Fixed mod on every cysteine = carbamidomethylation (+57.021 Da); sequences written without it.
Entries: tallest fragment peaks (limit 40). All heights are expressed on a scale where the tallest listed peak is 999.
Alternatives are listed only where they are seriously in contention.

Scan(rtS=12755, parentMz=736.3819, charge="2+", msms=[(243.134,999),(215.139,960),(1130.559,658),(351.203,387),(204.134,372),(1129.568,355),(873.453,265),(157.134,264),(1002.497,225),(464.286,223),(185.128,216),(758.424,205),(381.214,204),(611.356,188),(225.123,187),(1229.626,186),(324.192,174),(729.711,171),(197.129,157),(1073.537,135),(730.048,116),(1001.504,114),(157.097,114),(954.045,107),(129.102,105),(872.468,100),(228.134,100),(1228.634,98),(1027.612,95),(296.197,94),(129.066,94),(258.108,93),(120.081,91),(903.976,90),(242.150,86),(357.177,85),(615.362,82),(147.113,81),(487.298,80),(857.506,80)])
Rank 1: ELVGAEN[+0.9840]FFLFGK, confident, 98%
Formula: C71H102N14O20
Monoisotopic mass: 1470.7395 Da
Intensity explained: 73%
Precursor neutral mass: 1470.749 Da
Stretches of unproven order: E1-L2
What each peak is:
- 147.11: y1
- 204.13: y2
- 351.20: y3
- 464.29: y4
- 611.36: y5
- 758.42: y6
- 873.45: y7
- 1002.50: y8
- 1073.54: y9
- 1130.56: y10
- 1229.63: y11
- 243.13: b2
- 129.10: y1-H2O
- 225.12: b2-H2O
- 324.19: b3-H2O
- 381.21: b4-H2O
- 215.14: a2
- 129.07: int(GA)
- 157.10: int(VG)
- 228.13: int(VGA)
- 258.11: int(GAE)
- 357.18: int(VGAE)
- 120.08: imm. F

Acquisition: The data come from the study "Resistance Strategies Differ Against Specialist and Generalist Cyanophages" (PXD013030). Sample details: organism: Synechococcus; treatment: cyanophage infection. Protease used: trypsin. Acquisition: HCD on Q Exactive.